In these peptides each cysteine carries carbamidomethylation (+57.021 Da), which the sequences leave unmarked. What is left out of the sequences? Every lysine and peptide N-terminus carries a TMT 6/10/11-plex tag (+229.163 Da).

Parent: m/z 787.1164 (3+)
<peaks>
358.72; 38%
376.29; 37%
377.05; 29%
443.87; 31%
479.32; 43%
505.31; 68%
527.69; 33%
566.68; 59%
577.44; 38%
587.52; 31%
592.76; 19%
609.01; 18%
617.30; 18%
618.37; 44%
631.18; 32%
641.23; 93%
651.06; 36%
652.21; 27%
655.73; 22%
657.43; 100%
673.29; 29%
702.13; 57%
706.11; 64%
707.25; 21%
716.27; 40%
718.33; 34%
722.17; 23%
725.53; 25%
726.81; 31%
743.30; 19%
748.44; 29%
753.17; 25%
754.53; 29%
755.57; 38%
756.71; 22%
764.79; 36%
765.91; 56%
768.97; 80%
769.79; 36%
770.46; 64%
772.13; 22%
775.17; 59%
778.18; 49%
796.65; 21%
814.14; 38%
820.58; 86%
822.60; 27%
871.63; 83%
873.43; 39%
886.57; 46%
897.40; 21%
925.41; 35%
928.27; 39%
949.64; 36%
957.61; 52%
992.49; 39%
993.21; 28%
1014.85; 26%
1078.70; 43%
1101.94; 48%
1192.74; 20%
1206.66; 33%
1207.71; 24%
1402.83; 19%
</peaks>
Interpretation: KEAVAPVQEESDLEK, very high
Bonds covered: 11 of 14; Protein match: Cytoplasmic dynein 1 intermediate chain 2 (DYNC1I2, Q13409); Residues: 41-55; Taxon: Homo sapiens; Residues the ladder does not order: A3-V4, P6-V7, Q8-E9
Ions assigned: 376.29 [y(1)] | 505.31 [y(2)] | 618.37 [y(3)] | 820.58 [y(5)] | 949.64 [y(6)] | 1206.66 [y(8)] | 1402.83 [y(10)] | 702.13 [y(10)^2] | 822.60 [y(13)^2] | 587.52 [b(1)] | 358.72 [b(2)^2] | 886.57 [b(4)] | 443.87 [b(4)^2] | 957.61 [b(5)] | 479.32 [b(5)^2] | 577.44 [b(7)^2] | 706.11 [b(9)^2] | 770.46 [b(10)^2] | 814.14 [b(11)^2] | 871.63 [b(12)^2] | 928.27 [b(13)^2] | 992.49 [b(14)^2] | 1207.71 [y(8) M+1]

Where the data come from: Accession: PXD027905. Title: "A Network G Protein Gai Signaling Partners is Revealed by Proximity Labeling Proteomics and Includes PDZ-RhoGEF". The sample under study is from Homo sapiens. The protease here was trypsin. For these measurements the instrument was Orbitrap Fusion and fragmentation was done by CID. Expect fragment mass errors of up to 0.5 m/z.